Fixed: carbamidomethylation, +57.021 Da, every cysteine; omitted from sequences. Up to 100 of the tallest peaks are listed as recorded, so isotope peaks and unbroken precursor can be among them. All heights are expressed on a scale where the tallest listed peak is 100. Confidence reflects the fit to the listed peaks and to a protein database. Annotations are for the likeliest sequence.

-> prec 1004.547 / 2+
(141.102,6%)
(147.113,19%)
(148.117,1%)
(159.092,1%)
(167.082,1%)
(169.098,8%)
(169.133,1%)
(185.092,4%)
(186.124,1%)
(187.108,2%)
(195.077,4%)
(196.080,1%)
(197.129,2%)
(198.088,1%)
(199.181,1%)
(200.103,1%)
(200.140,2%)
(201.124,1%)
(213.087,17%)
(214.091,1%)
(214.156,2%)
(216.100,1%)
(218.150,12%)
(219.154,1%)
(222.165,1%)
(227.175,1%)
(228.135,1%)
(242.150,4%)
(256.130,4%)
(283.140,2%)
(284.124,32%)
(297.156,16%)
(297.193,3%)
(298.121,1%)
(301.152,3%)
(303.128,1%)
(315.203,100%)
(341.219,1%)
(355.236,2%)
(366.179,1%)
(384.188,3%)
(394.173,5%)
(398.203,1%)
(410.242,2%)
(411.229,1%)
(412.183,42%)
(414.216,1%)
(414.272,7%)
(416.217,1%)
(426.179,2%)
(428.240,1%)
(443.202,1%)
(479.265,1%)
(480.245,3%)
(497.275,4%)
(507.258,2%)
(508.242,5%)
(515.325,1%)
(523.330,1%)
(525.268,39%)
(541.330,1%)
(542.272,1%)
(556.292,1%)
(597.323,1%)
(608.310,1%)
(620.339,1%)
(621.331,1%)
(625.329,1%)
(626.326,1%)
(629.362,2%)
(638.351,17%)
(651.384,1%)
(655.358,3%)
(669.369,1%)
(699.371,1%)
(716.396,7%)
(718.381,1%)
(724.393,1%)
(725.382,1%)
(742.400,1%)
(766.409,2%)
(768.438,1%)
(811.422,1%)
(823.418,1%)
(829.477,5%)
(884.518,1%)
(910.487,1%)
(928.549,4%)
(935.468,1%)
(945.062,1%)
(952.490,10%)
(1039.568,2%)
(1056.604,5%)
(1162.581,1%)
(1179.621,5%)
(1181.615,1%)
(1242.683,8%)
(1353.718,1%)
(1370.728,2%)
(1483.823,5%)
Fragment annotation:
ion	m/z
internal PA-CO	141.102
y1	147.113
y1 13C	148.117
imm W	159.092
internal PA	169.098
internal VP-CO	169.133
a2	185.092
b2-H2O	195.077
b2-H2O 13C	196.080
internal VP	197.129
internal NT-H2O	198.088
internal IL-CO	199.181
internal AQ	200.103
y2-H2O	200.140
y2-NH3	201.124
b2	213.087
b2 13C	214.091
internal QI-CO	214.156
internal NT	216.100
y2	218.150
y2 13C	219.154
internal IL	227.175
internal QV	228.135
internal QI	242.150
a3	256.130
b3	284.124
internal PAQ	297.156
y3-H2O	297.193
internal SNT	303.128
y3	315.203
internal QVL	341.219
internal QIL	355.236
a4	384.188
b4-H2O	394.173
internal PAQI	410.242
b4	412.183
internal WQV	414.216
y4	414.272
internal LSNT	416.217
internal QWQ	443.202
a5	497.275
b5-H2O	507.258
b5-NH3	508.242
y5	515.325
b5	525.268
internal QWQV	542.272
internal LQWQ	556.292
b6-H2O	620.339
b6-NH3	621.331
y6	629.362
b6	638.351
internal PAQILQ	651.384
y7-NH3	699.371
y7	716.396
b7	766.409
y8	829.477
y9	928.549
b8-NH3	935.468
b8	952.490
y10	1056.604
b10-NH3	1162.581
b10	1179.621
y11	1242.683
y12-NH3	1353.718
y13	1483.823
Top hit: [+27.9949]-SPAQILQWQVLSNTVPAK
Match probability: 85%
Elemental formula: C91H146N24O27 | Intensity explained: 93% | Cleavages seen: 16 of 17 | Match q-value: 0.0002 | From protein: Kappa-casein (CSN3, P02668) | Location: 90-107 | Order taken from the database: S1-P2

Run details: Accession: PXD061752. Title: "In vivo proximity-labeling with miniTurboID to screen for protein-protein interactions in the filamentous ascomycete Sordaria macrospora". The sample was taken from Sordaria macrospora. The sample: material: mycelium, biotin affinity-enriched proteins; medium: Biomalt maize medium. The proteins underwent trypsin digestion. Acquisition instrument: Q Exactive HF. Peaks come from MaxQuant's processed lists, in which most multiply charged fragments are given as 1+.